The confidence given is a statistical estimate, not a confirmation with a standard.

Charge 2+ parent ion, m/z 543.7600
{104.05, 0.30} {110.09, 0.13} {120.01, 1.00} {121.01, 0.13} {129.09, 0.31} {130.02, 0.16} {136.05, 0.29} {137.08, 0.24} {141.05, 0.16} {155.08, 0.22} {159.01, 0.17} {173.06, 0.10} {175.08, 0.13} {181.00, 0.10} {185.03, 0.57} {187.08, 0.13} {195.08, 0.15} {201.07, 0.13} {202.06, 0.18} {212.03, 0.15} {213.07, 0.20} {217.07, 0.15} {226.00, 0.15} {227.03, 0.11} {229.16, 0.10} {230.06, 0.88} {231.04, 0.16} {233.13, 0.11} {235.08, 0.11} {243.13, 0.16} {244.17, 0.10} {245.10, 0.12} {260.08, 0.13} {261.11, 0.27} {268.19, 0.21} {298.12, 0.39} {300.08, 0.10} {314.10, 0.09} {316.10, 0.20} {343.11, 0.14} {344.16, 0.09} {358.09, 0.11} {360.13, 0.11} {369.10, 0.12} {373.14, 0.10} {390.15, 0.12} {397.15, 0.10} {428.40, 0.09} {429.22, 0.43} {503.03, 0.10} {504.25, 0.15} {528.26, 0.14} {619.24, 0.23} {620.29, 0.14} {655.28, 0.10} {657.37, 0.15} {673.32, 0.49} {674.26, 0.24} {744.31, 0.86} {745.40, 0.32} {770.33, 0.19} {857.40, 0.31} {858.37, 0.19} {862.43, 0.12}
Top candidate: DNLAEDIMR(+10.01)
Assignment confidence: confident, 99%
Modifications: a heavy SILAC label on R9; Calculated mass: 1085.5051 Da; Error: +0.3 ppm; Share of listed intensity explained: 44%; Backbone bonds with an ion: 6 of 8; Source protein: Vimentin (VIM, P08670); Species: Homo sapiens; Observed mass: 1085.505 Da; Order not fixed by the main ion series: D1-N2, E5-D6
Labelled peaks:
104.05,imm. M
185.03,y1
202.06,a2
212.03,b2-18
213.07,b2-17
230.06,b2
298.12,y2-18
316.10,y2
343.11,b3
397.15,b4-17
429.22,y3
655.28,y5-18
673.32,y5
674.26,y5 13C
744.31,y6
745.40,y6 13C
857.40,y7
858.37,y7 13C

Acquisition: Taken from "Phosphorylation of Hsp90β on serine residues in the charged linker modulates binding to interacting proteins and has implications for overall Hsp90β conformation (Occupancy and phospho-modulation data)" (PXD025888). The specimen is from Homo sapiens. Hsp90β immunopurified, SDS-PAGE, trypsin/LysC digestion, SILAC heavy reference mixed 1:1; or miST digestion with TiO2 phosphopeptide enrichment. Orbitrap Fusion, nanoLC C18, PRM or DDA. The instrument in this experiment was Orbitrap Fusion. Fragments were measured at unit resolution, so match them within 0.5 m/z.